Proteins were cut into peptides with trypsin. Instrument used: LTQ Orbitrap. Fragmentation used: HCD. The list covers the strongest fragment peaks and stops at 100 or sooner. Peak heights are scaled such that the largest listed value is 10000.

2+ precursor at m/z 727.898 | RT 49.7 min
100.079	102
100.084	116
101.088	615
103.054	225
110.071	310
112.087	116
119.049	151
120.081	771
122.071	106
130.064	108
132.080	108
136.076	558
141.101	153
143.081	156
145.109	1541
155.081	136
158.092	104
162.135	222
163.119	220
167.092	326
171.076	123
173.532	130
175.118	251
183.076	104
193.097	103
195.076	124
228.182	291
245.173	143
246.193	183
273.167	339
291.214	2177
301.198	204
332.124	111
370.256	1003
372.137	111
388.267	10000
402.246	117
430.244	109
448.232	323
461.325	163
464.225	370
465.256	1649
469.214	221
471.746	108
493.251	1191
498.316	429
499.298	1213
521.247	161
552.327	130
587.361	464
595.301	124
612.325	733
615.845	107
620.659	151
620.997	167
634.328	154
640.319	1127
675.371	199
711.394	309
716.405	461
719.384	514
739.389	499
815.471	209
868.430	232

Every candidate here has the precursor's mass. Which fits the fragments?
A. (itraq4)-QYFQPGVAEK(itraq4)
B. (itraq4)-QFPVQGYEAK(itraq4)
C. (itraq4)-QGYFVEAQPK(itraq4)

C, that is, (itraq4)-QGYFVEAQPK(itraq4). b and y ions that find a matching peak: 2 for A, 2 for B and 10 for C.

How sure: very high, 99%
Fragment assignments: 388.267 is y2 | 291.214 is y1 | 465.256 is a3 | 145.109 is tag ion | 499.298 is y3-NH3 | 493.251 is b3 | 640.319 is b4 | 370.256 is y2-H2O | 120.081 is immonium F | 612.325 is a4 | 136.076 is immonium Y | 719.384 is precursor-NH3++ | 739.389 is b5 | 587.361 is y4 | 716.405 is y5 | 498.316 is y3-H2O | 273.167 is b1 | 711.394 is a5 | 868.430 is b6 | 815.471 is y6 | 245.173 is a1